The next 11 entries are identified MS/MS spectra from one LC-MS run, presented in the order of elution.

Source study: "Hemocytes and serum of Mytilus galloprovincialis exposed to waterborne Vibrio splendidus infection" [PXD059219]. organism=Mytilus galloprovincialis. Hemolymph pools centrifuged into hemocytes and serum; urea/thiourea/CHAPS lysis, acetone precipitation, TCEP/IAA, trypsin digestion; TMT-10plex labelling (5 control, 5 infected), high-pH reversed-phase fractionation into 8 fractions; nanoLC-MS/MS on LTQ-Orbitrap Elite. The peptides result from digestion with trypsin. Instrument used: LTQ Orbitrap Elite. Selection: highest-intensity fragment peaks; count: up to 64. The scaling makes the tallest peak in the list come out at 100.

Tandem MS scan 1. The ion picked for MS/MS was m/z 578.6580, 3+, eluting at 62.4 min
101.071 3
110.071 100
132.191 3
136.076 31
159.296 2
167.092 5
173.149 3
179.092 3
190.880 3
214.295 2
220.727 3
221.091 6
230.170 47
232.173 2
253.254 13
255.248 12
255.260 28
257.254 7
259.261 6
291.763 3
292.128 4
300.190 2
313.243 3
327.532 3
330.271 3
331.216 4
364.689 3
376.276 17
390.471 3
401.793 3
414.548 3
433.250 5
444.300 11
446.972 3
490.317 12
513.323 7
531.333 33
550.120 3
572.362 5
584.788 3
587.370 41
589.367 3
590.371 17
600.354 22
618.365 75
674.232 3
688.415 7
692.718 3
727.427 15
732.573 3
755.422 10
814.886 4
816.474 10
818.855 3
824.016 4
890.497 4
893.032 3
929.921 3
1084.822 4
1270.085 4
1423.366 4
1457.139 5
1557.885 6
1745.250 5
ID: (tmt)-TLSSHYGATPNK(tmt) (prob. 99%)
Precursor error: +0.5 ppm
Order not fixed by the main ion series: G7-A8
Identified fragments:
101.071 3 none
110.071 100 immonium H
132.191 3 none
136.076 31 immonium Y
159.296 2 none
167.092 5 none
173.149 3 none
179.092 3 none
190.880 3 none
214.295 2 none
220.727 3 none
221.091 6 YG internal
230.170 47 cleaved tag
232.173 2 none
253.254 13 none
255.248 12 none
255.260 28 none
257.254 7 none
259.261 6 none
291.763 3 none
292.128 4 YGA internal
300.190 2 none
313.243 3 none
327.532 3 none
330.271 3 none
331.216 4 b1+
364.689 3 none
376.276 17 y1+
390.471 3 none
401.793 3 none
414.548 3 none
433.250 5 none
444.300 11 b2+
446.972 3 none
490.317 12 y2+
513.323 7 b3-H2O+
531.333 33 b3+
550.120 3 none
572.362 5 none
584.788 3 none
587.370 41 y3+
589.367 3 none
590.371 17 a4+
600.354 22 b4-H2O+
618.365 75 b4+
674.232 3 none
688.415 7 y4+
692.718 3 none
727.427 15 a5+
732.573 3 none
755.422 10 b5+
814.886 4 none
816.474 10 y6+
818.855 3 none
824.016 4 none
890.497 4 none
893.032 3 none
929.921 3 none
1084.822 4 none
1270.085 4 none
1423.366 4 none
1457.139 5 none
1557.885 6 none
1745.250 5 none

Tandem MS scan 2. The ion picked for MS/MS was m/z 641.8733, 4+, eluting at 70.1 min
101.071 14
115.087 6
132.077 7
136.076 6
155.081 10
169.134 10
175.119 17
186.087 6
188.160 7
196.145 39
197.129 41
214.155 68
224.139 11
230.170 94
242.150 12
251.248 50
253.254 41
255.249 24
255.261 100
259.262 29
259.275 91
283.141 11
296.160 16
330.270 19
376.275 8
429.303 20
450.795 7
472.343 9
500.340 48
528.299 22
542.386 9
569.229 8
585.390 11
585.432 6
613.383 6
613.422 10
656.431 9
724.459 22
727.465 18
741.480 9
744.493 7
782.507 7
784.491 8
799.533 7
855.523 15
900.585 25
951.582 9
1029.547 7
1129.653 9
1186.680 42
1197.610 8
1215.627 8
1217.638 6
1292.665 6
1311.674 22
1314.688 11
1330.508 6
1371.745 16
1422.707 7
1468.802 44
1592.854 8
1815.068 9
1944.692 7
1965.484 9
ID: QIAAK(tmt)INQPGQGGGDTGPLK(tmt)R (prob. 90%)
Precursor error: +1.6 ppm
Order not fixed by the main ion series: Q1-I2, A3-K5, I6-Q8, G10-Q11, G13-D15, G17-K20
Identified fragments:
101.071 14 a1+
115.087 6 none
132.077 7 none
136.076 6 none
155.081 10 none
169.134 10 none
175.119 17 y1+
186.087 6 none
188.160 7 none
196.145 39 none
197.129 41 none
214.155 68 a2+
224.139 11 b2-H2O+
230.170 94 cleaved tag
242.150 12 b2+
251.248 50 none
253.254 41 none
255.249 24 none
255.261 100 none
259.262 29 none
259.275 91 none
283.141 11 QPG internal
296.160 16 b3-NH3+
330.270 19 none
376.275 8 none
429.303 20 none
450.795 7 y6++
472.343 9 none
500.340 48 AAK(tmt) internal
528.299 22 y8-NH3++
542.386 9 AK(tmt)I internal
569.229 8 none
585.390 11 K(tmt)IN internal
585.432 6 none
613.383 6 none
613.422 10 IAAK(tmt) internal
656.431 9 AK(tmt)IN internal
724.459 22 b5-NH3+
727.465 18 none
741.480 9 b5+
744.493 7 none
782.507 7 y5-NH3+
784.491 8 none
799.533 7 y5+
855.523 15 none
900.585 25 y6+
951.582 9 b7-NH3+
1029.547 7 none
1129.653 9 y9+
1186.680 42 y10+
1197.610 8 none
1215.627 8 none
1217.638 6 none
1292.665 6 none
1311.674 22 none
1314.688 11 none
1330.508 6 none
1371.745 16 y12+
1422.707 7 none
1468.802 44 y13+
1592.854 8 none
1815.068 9 none
1944.692 7 none
1965.484 9 none

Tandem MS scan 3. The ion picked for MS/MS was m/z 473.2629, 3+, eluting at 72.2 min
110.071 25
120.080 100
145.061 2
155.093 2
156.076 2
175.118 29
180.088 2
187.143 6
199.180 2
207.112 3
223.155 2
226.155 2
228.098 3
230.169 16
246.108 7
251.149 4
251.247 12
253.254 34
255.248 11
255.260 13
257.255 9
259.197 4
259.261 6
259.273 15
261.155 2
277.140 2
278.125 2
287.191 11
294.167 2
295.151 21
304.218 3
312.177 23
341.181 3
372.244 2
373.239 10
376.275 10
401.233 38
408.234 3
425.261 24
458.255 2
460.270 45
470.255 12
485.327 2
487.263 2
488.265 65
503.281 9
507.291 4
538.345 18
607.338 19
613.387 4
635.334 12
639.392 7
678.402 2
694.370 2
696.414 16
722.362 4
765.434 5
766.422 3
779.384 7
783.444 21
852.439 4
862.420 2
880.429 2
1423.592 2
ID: (tmt)-GNSFSGTLIHR (prob. 99%)
Precursor error: -0.6 ppm
Order not fixed by the main ion series: none
Identified fragments:
110.071 25 immonium H
120.080 100 immonium F
145.061 2 SG internal
155.093 2 none
156.076 2 none
175.118 29 y1+
180.088 2 none
187.143 6 none
199.180 2 none
207.112 3 none
223.155 2 IH-CO internal
226.155 2 none
228.098 3 SGT-H2O internal
230.169 16 cleaved tag
246.108 7 SGT internal
251.149 4 IH internal
251.247 12 none
253.254 34 none
255.248 11 none
255.260 13 none
257.255 9 none
259.197 4 a1+
259.261 6 none
259.273 15 none
261.155 2 none
277.140 2 none
278.125 2 none
287.191 11 b1+
294.167 2 y2-H2O+
295.151 21 y2-NH3+
304.218 3 none
312.177 23 y2+
341.181 3 none
372.244 2 none
373.239 10 a2+
376.275 10 none
401.233 38 b2+
408.234 3 y3-NH3+
425.261 24 y3+
458.255 2 none
460.270 45 a3+
470.255 12 b3-H2O+
485.327 2 none
487.263 2 none
488.265 65 b3+
503.281 9 none
507.291 4 none
538.345 18 y4+
607.338 19 a4+
613.387 4 none
635.334 12 b4+
639.392 7 y5+
678.402 2 y6-H2O+
694.370 2 a5+
696.414 16 y6+
722.362 4 b5+
765.434 5 y7-H2O+
766.422 3 y7-NH3+
779.384 7 b6+
783.444 21 y7+
852.439 4 a7+
862.420 2 b7-H2O+
880.429 2 b7+
1423.592 2 none

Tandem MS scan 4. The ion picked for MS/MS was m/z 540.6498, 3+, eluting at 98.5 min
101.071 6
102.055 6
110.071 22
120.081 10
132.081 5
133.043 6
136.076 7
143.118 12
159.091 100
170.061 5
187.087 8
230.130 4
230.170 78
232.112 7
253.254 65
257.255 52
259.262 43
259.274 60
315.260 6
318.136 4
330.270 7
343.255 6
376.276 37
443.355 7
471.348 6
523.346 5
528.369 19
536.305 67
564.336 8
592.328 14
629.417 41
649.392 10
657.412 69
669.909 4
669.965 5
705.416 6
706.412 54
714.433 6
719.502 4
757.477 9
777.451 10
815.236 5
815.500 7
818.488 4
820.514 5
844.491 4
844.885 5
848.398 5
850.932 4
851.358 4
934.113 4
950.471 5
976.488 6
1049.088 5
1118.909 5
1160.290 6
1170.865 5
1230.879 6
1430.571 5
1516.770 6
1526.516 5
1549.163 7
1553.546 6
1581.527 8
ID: K(tmt)LGEWAGLC(cam)K(tmt) (prob. 95%)
Precursor error: +0.3 ppm
Order not fixed by the main ion series: K1-L2
Identified fragments:
101.071 6 none
102.055 6 immonium E
110.071 22 none
120.081 10 none
132.081 5 none
133.043 6 immonium C(cam)
136.076 7 none
143.118 12 none
159.091 100 immonium W
170.061 5 none
187.087 8 none
230.130 4 none
230.170 78 cleaved tag
232.112 7 none
253.254 65 none
257.255 52 none
259.262 43 none
259.274 60 none
315.260 6 none
318.136 4 none
330.270 7 a1+
343.255 6 none
376.276 37 y1+
443.355 7 a2+
471.348 6 b2+
523.346 5 none
528.369 19 b3+
536.305 67 y2+
564.336 8 none
592.328 14 none
629.417 41 a4+
649.392 10 y3+
657.412 69 b4+
669.909 4 none
669.965 5 none
705.416 6 none
706.412 54 y4+
714.433 6 none
719.502 4 none
757.477 9 none
777.451 10 y5+
815.236 5 none
815.500 7 none
818.488 4 none
820.514 5 none
844.491 4 none
844.885 5 none
848.398 5 none
850.932 4 none
851.358 4 none
934.113 4 none
950.471 5 none
976.488 6 none
1049.088 5 none
1118.909 5 none
1160.290 6 none
1170.865 5 none
1230.879 6 none
1430.571 5 none
1516.770 6 none
1526.516 5 none
1549.163 7 none
1553.546 6 none
1581.527 8 none

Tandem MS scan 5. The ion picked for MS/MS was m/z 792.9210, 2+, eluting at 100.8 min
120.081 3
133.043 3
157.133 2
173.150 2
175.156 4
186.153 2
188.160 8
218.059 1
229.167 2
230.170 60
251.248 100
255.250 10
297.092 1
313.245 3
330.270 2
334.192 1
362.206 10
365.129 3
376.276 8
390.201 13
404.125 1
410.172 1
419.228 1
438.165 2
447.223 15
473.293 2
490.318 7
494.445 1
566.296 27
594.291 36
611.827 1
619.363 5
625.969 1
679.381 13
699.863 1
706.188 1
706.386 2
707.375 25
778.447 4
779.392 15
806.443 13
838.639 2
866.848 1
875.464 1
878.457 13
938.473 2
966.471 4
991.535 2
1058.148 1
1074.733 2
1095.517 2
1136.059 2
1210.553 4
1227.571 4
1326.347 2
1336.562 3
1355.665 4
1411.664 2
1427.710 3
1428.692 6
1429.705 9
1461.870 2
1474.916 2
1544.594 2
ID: (tmt)-C(cam)GFIVC(cam)ENK(tmt) (prob. 99%)
Precursor error: +4.3 ppm
Order not fixed by the main ion series: none
Identified fragments:
120.081 3 immonium F
133.043 3 immonium C(cam)
157.133 2 none
173.150 2 none
175.156 4 none
186.153 2 none
188.160 8 none
218.059 1 none
229.167 2 none
230.170 60 cleaved tag
251.248 100 none
255.250 10 none
297.092 1 none
313.245 3 none
330.270 2 none
334.192 1 none
362.206 10 a1+
365.129 3 none
376.276 8 y1+
390.201 13 b1+
404.125 1 C(cam)EN internal
410.172 1 none
419.228 1 a2+
438.165 2 none
447.223 15 b2+
473.293 2 y2-NH3+
490.318 7 y2+
494.445 1 none
566.296 27 a3+
594.291 36 b3+
611.827 1 none
619.363 5 y3+
625.969 1 none
679.381 13 a4+
699.863 1 none
706.188 1 none
706.386 2 none
707.375 25 b4+
778.447 4 a5+
779.392 15 y4+
806.443 13 b5+
838.639 2 none
866.848 1 none
875.464 1 none
878.457 13 y5+
938.473 2 none
966.471 4 b6+
991.535 2 none
1058.148 1 none
1074.733 2 none
1095.517 2 b7+
1136.059 2 none
1210.553 4 none
1227.571 4 none
1326.347 2 none
1336.562 3 none
1355.665 4 none
1411.664 2 none
1427.710 3 none
1428.692 6 none
1429.705 9 none
1461.870 2 none
1474.916 2 none
1544.594 2 none

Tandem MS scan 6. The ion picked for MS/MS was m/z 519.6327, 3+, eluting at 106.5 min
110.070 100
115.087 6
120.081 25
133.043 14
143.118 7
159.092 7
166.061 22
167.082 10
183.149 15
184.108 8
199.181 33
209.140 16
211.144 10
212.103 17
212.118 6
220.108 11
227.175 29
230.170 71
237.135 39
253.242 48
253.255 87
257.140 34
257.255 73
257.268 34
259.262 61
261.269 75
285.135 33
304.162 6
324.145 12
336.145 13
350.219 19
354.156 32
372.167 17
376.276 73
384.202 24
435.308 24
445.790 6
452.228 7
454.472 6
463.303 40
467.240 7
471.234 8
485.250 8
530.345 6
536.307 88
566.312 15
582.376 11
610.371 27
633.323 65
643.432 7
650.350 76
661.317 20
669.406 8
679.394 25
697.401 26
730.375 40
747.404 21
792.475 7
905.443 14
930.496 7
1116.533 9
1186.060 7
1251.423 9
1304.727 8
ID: IIVHFSLPNC(cam)K(tmt) (prob. 99%)
Precursor error: +1.0 ppm
Order not fixed by the main ion series: V3-H4
Identified fragments:
110.070 100 immonium H
115.087 6 none
120.081 25 immonium F
133.043 14 immonium C(cam)
143.118 7 none
159.092 7 none
166.061 22 none
167.082 10 none
183.149 15 LP-CO internal
184.108 8 PN-CO internal
199.181 33 a2+
209.140 16 VH-CO internal
211.144 10 LP internal
212.103 17 PN internal
212.118 6 none
220.108 11 none
227.175 29 b2+
230.170 71 cleaved tag
237.135 39 VH internal
253.242 48 none
253.255 87 none
257.140 34 HF-CO internal
257.255 73 none
257.268 34 none
259.262 61 none
261.269 75 none
285.135 33 HF internal
304.162 6 none
324.145 12 none
336.145 13 none
350.219 19 IVH internal
354.156 32 HFS-H2O internal
372.167 17 HFS internal
376.276 73 y1+
384.202 24 VHF internal
435.308 24 a4+
445.790 6 none
452.228 7 none
454.472 6 none
463.303 40 b4+
467.240 7 none
471.234 8 VHFS internal
485.250 8 HFSL internal
530.345 6 none
536.307 88 y2+
566.312 15 none
582.376 11 a5+
610.371 27 b5+
633.323 65 y3-NH3+
643.432 7 none
650.350 76 y3+
661.317 20 none
669.406 8 a6+
679.394 25 b6-H2O+
697.401 26 b6+
730.375 40 y4-NH3+
747.404 21 y4+
792.475 7 b7-H2O+
905.443 14 none
930.496 7 y6-NH3+
1116.533 9 none
1186.060 7 none
1251.423 9 none
1304.727 8 none

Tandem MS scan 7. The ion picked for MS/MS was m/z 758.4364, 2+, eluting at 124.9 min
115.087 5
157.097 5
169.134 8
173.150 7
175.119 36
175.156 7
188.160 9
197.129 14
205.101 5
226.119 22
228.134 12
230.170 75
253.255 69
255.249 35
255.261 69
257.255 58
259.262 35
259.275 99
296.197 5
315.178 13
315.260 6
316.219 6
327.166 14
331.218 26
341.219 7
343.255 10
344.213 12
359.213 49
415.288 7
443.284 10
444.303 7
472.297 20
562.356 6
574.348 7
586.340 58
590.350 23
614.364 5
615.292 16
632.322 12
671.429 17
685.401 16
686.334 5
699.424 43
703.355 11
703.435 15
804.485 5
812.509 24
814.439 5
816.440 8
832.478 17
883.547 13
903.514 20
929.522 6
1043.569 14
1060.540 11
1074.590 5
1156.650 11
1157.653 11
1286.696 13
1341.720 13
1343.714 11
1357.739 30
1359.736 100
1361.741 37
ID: (tmt)-EINLLAPQTMR via the M+1 peak (prob. 99%)
Order not fixed by the main ion series: P7-M10
Identified fragments:
115.087 5 none
157.097 5 none
169.134 8 none
173.150 7 none
175.119 36 y1+
175.156 7 none
188.160 9 none
197.129 14 none
205.101 5 none
226.119 22 none
228.134 12 none
230.170 75 cleaved tag
253.255 69 none
255.249 35 none
255.261 69 none
257.255 58 none
259.262 35 none
259.275 99 none
296.197 5 none
315.178 13 none
315.260 6 none
316.219 6 none
327.166 14 PQT internal
331.218 26 a1+
341.219 7 INL internal
343.255 10 none
344.213 12 none
359.213 49 b1+
415.288 7 none
443.284 10 none
444.303 7 a2+
472.297 20 b2+
562.356 6 none
574.348 7 none
586.340 58 b3+
590.350 23 none
614.364 5 none
615.292 16 y5-NH3+
632.322 12 y5+
671.429 17 a4+
685.401 16 none
686.334 5 y6-NH3+
699.424 43 b4+
703.355 11 y6+
703.435 15 none
804.485 5 none
812.509 24 b5+
814.439 5 none
816.440 8 y7+
832.478 17 none
883.547 13 b6+
903.514 20 none
929.522 6 y8+
1043.569 14 y9+
1060.540 11 none
1074.590 5 none
1156.650 11 y10+
1157.653 11 y10+ 13C
1286.696 13 none
1341.720 13 none
1343.714 11 none
1357.739 30 none
1359.736 100 none
1361.741 37 none

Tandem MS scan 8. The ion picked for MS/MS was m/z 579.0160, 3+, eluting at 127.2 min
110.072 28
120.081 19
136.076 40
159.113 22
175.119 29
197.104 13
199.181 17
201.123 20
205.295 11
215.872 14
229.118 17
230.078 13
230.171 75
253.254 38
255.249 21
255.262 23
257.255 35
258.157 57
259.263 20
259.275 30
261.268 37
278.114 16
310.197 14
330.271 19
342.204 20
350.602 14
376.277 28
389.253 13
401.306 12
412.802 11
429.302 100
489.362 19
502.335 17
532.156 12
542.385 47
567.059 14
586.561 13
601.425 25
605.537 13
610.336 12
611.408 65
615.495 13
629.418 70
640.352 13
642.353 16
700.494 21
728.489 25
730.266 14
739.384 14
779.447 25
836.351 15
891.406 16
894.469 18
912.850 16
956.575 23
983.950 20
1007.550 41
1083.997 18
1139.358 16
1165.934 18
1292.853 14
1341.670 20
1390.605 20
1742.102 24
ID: K(tmt)ALSVLDNYLLTR (prob. 98%)
Precursor error: +1.1 ppm
Order not fixed by the main ion series: K1-A2, N8-Y9, L11-T12
Identified fragments:
110.072 28 none
120.081 19 none
136.076 40 immonium Y
159.113 22 none
175.119 29 y1+
197.104 13 none
199.181 17 none
201.123 20 none
205.295 11 none
215.872 14 none
229.118 17 none
230.078 13 none
230.171 75 cleaved tag
253.254 38 none
255.249 21 none
255.262 23 none
257.255 35 none
258.157 57 y2-H2O+
259.263 20 none
259.275 30 none
261.268 37 none
278.114 16 none
310.197 14 none
330.271 19 a1+
342.204 20 none
350.602 14 none
376.277 28 none
389.253 13 y3+
401.306 12 a2+
412.802 11 none
429.302 100 b2+
489.362 19 none
502.335 17 y4+
532.156 12 none
542.385 47 b3+
567.059 14 none
586.561 13 none
601.425 25 a4+
605.537 13 none
610.336 12 none
611.408 65 b4-H2O+
615.495 13 none
629.418 70 b4+
640.352 13 none
642.353 16 none
700.494 21 a5+
728.489 25 b5+
730.266 14 none
739.384 14 none
779.447 25 y6+
836.351 15 none
891.406 16 none
894.469 18 y7+
912.850 16 none
956.575 23 none
983.950 20 none
1007.550 41 y8+
1083.997 18 none
1139.358 16 none
1165.934 18 none
1292.853 14 none
1341.670 20 none
1390.605 20 none
1742.102 24 none

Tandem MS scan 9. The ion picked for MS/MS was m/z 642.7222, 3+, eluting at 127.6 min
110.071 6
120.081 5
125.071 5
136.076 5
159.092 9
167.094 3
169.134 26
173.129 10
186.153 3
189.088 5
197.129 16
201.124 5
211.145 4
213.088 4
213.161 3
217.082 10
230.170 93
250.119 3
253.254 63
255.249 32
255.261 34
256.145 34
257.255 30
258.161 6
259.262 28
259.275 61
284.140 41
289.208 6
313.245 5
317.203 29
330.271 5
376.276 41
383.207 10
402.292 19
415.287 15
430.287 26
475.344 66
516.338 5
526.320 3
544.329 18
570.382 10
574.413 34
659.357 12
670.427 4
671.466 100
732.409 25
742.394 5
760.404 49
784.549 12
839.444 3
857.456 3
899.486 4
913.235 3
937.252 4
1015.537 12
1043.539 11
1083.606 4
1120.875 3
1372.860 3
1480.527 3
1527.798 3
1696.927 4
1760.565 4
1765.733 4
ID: TDEGK(tmt)PWVLPVVK(tmt) (prob. 99%)
Precursor error: +2.9 ppm
Order not fixed by the main ion series: T1-D2, E3-K5
Identified fragments:
110.071 6 none
120.081 5 none
125.071 5 none
136.076 5 none
159.092 9 immonium W
167.094 3 none
169.134 26 none
173.129 10 none
186.153 3 none
189.088 5 a2+
197.129 16 none
201.124 5 none
211.145 4 none
213.088 4 none
213.161 3 none
217.082 10 b2+
230.170 93 cleaved tag
250.119 3 none
253.254 63 none
255.249 32 none
255.261 34 none
256.145 34 none
257.255 30 none
258.161 6 none
259.262 28 none
259.275 61 none
284.140 41 none
289.208 6 none
313.245 5 none
317.203 29 none
330.271 5 none
376.276 41 y1+
383.207 10 PWV internal
402.292 19 none
415.287 15 none
430.287 26 none
475.344 66 y2+
516.338 5 none
526.320 3 EGK(tmt)-H2O internal
544.329 18 EGK(tmt) internal
570.382 10 none
574.413 34 y3+
659.357 12 DEGK(tmt) internal
670.427 4 none
671.466 100 y4+
732.409 25 a5+
742.394 5 b5-H2O+
760.404 49 b5+
784.549 12 y5+
839.444 3 b6-H2O+
857.456 3 b6+
899.486 4 none
913.235 3 none
937.252 4 none
1015.537 12 a7+
1043.539 11 b7+
1083.606 4 none
1120.875 3 none
1372.860 3 none
1480.527 3 none
1527.798 3 none
1696.927 4 none
1760.565 4 none
1765.733 4 none

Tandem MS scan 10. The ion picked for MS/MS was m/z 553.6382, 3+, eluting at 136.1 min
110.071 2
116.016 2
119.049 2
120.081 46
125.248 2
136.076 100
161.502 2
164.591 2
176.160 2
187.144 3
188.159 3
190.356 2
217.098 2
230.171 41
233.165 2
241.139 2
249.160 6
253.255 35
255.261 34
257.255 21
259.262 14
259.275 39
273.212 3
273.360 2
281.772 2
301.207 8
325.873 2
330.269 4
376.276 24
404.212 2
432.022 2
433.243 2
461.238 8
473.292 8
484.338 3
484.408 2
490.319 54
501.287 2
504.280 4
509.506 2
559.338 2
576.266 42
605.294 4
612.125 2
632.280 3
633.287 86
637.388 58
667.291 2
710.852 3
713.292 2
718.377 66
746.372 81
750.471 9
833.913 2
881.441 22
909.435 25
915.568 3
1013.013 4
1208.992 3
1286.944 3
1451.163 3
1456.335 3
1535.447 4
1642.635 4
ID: (tmt)-AC(cam)N(deam)GLYIFNK(tmt) (prob. 99%)
Precursor error: +1.5 ppm
Order not fixed by the main ion series: none
Identified fragments:
110.071 2 none
116.016 2 none
119.049 2 none
120.081 46 immonium F
125.248 2 none
136.076 100 immonium Y
161.502 2 none
164.591 2 none
176.160 2 none
187.144 3 none
188.159 3 none
190.356 2 none
217.098 2 none
230.171 41 cleaved tag
233.165 2 none
241.139 2 none
249.160 6 none
253.255 35 none
255.261 34 none
257.255 21 none
259.262 14 none
259.275 39 none
273.212 3 a1+
273.360 2 none
281.772 2 none
301.207 8 b1+
325.873 2 none
330.269 4 none
376.276 24 y1+
404.212 2 none
432.022 2 none
433.243 2 a2+
461.238 8 b2+
473.292 8 y2-NH3+
484.338 3 none
484.408 2 none
490.319 54 y2+
501.287 2 none
504.280 4 none
509.506 2 none
559.338 2 none
576.266 42 b3+
605.294 4 a4+
612.125 2 none
632.280 3 none
633.287 86 b4+
637.388 58 y3+
667.291 2 none
710.852 3 none
713.292 2 none
718.377 66 a5+
746.372 81 b5+
750.471 9 y4+
833.913 2 none
881.441 22 a6+
909.435 25 b6+
915.568 3 none
1013.013 4 none
1208.992 3 none
1286.944 3 none
1451.163 3 none
1456.335 3 none
1535.447 4 none
1642.635 4 none

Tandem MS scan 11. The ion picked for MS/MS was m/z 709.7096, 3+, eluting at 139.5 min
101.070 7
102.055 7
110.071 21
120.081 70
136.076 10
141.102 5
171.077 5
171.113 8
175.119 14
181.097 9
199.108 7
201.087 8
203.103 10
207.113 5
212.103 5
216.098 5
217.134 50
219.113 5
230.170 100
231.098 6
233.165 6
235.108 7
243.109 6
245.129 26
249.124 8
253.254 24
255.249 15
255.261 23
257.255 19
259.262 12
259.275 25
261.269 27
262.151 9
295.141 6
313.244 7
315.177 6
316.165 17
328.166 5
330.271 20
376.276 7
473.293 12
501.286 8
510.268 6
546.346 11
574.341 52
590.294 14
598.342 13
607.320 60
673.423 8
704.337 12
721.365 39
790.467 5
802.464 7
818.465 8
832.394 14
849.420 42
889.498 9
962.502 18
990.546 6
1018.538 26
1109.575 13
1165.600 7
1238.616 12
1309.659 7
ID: TDK(tmt)PFAEFLQNPTFSR (prob. 99%)
Precursor error: +3.3 ppm
Order not fixed by the main ion series: T1-K3, P4-F5, T13-F14
Identified fragments:
101.070 7 immonium Q
102.055 7 immonium E
110.071 21 none
120.081 70 immonium F
136.076 10 none
141.102 5 none
171.077 5 none
171.113 8 PT-CO internal
175.119 14 y1+
181.097 9 PT-H2O internal
199.108 7 PT internal
201.087 8 AE internal
203.103 10 none
207.113 5 FS-CO internal
212.103 5 NP internal
216.098 5 none
217.134 50 PF-CO internal
219.113 5 FA internal
230.170 100 cleaved tag
231.098 6 none
233.165 6 none
235.108 7 FS internal
243.109 6 QN internal
245.129 26 PF internal
249.124 8 TF internal
253.254 24 none
255.249 15 none
255.261 23 none
257.255 19 none
259.262 12 none
259.275 25 none
261.269 27 none
262.151 9 y2+
295.141 6 none
313.244 7 none
315.177 6 none
316.165 17 PFA internal
328.166 5 none
330.271 20 none
376.276 7 none
473.293 12 DK(tmt) internal
501.286 8 none
510.268 6 y4+
546.346 11 a3+
574.341 52 b3+
590.294 14 y5-NH3+
598.342 13 none
607.320 60 y5+
673.423 8 K(tmt)PFA internal
704.337 12 y6-NH3+
721.365 39 y6+
790.467 5 a5+
802.464 7 none
818.465 8 b5+
832.394 14 y7-NH3+
849.420 42 y7+
889.498 9 b6+
962.502 18 y8+
990.546 6 a7+
1018.538 26 b7+
1109.575 13 y9+
1165.600 7 b8+
1238.616 12 y10+
1309.659 7 y11+